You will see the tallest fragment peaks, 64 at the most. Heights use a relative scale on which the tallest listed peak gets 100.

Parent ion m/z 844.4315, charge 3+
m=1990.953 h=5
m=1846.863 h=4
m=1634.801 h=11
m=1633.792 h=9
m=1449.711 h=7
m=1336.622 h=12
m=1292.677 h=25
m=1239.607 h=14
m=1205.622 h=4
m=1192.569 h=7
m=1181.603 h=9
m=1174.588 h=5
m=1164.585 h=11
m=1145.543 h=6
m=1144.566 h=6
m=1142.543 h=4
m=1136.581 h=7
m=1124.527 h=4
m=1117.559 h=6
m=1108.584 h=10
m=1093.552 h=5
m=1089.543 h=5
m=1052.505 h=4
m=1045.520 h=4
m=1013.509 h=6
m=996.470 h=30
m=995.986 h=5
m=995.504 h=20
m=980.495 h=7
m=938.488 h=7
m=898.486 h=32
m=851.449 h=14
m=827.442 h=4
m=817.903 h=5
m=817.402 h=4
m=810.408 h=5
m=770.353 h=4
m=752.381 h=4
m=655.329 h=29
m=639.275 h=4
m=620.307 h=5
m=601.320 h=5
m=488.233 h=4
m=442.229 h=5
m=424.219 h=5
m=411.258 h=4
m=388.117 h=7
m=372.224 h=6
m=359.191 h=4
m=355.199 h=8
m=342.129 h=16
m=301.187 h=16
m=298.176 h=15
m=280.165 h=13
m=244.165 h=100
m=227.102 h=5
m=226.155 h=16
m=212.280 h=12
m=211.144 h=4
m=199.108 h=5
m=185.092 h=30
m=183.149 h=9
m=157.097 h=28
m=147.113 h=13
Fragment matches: y1 (147.113); y2 (244.165); y3 (359.191); y4 (488.233); y5 (601.320); y8 (898.486); y9 (1013.509); y10 (1142.543); y11 (1239.607); y11 2+ (620.307); y18 2+ (1045.520); y20 2+ (1117.559); b2 (185.092); b3 (298.176); b4 (355.199); b5 (442.229); b8 (810.408); b10 (1093.552); b11 (1164.585); b12 (1292.677); b15 (1633.792); b15 2+ (817.402); b21 2+ (1144.566); y2-H2O (226.155); y9-H2O (995.504); b3-H2O (280.165); b5-H2O (424.219); a2 (157.097); a11 (1136.581); internal-PL-CO (183.149); internal-PE-CO (199.108); internal-PL (211.144); internal-PE (227.102); internal-PED (342.129); internal-PSLL (411.258); internal-PSLLED (655.329); b15 2+ 13C (817.903); b15 13C (1634.801)
First choice: SPLGSPDRPWAKPEDPSLLEDPK (0.99)
Chemical formula: C113H175N29O37; Calculated mass: 2530.2704 Da; Mass error: +0.9 ppm; Observed mass: 2530.273 Da; Cleavage: one end was not made by the enzyme

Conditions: Organism: Homo sapiens. Recorded for this sample: strain: A549; material: cells; extract: streptavidin pull-down of biotinylated proteins. Proteins were proteolysed with trypsin. Peptides were fragmented with HCD and the spectra were recorded on Q Exactive HF.